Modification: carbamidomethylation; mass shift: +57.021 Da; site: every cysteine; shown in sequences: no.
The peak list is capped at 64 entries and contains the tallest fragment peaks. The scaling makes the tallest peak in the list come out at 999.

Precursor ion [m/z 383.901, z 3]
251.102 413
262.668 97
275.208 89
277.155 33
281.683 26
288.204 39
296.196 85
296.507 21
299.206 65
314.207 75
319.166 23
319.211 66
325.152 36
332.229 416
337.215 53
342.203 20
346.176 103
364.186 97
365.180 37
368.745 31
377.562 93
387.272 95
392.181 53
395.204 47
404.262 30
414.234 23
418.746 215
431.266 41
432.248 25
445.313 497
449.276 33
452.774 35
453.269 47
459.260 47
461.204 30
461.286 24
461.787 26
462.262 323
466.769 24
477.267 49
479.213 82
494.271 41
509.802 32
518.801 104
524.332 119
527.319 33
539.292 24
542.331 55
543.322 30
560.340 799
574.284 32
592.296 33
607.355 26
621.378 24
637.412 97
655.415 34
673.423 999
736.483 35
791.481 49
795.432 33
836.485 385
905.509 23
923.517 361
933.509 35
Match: ILSYIDIGKK
Chance of being right: 99%
Mods: none; Molecular formula: C54H92N12O15; Calculated monoisotopic mass: 1148.6805 Da; Share of listed intensity explained: 79%; Bond coverage: 8 of 9; Neutral mass: 1148.681 Da
Fragment annotation:
251.102 413 int SY
262.668 97 unassigned
275.208 89 y2
277.155 33 int YI
281.683 26 unassigned
288.204 39 unassigned
296.196 85 b3-H2O
296.507 21 unassigned
299.206 65 int IGK
314.207 75 b3
319.166 23 unassigned
319.211 66 unassigned
325.152 36 unassigned
332.229 416 y3
337.215 53 y6^2
342.203 20 int IDI
346.176 103 int LSY-H2O
364.186 97 int LSY
365.180 37 unassigned
368.745 31 unassigned
377.562 93 unassigned
387.272 95 unassigned
392.181 53 int YID
395.204 47 unassigned
404.262 30 unassigned
414.234 23 int DIGK
418.746 215 y7^2
431.266 41 unassigned
432.248 25 unassigned
445.313 497 y4
449.276 33 a4
452.774 35 unassigned
453.269 47 unassigned
459.260 47 b4-H2O
461.204 30 unassigned
461.286 24 unassigned
461.787 26 unassigned
462.262 323 y8^2
466.769 24 unassigned
477.267 49 b4
479.213 82 int SYID
494.271 41 unassigned
509.802 32 y9-H2O^2
518.801 104 y9^2
524.332 119 unassigned
527.319 33 unassigned
539.292 24 unassigned
542.331 55 y5-H2O
543.322 30 unassigned
560.340 799 y5
574.284 32 unassigned
592.296 33 unassigned
607.355 26 unassigned
621.378 24 unassigned
637.412 97 unassigned
655.415 34 y6-H2O
673.423 999 y6
736.483 35 unassigned
791.481 49 unassigned
795.432 33 unassigned
836.485 385 y7
905.509 23 y8-H2O
923.517 361 y8
933.509 35 unassigned

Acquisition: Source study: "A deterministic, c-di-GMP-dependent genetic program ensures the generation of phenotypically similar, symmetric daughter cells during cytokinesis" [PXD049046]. Material from Myxococcus xanthus was analysed. Sample details: material: cells; treatment: biotin 100 µM and cephalexin 35 µg/ml; time: 4 h; medium: 1% CTT liquid medium; extract: streptavidin enrichment of biotinylated proteins, on-bead tryptic digest. Enzyme: trypsin. Spectra were acquired by HCD fragmentation; the instrument was Orbitrap Exploris 480.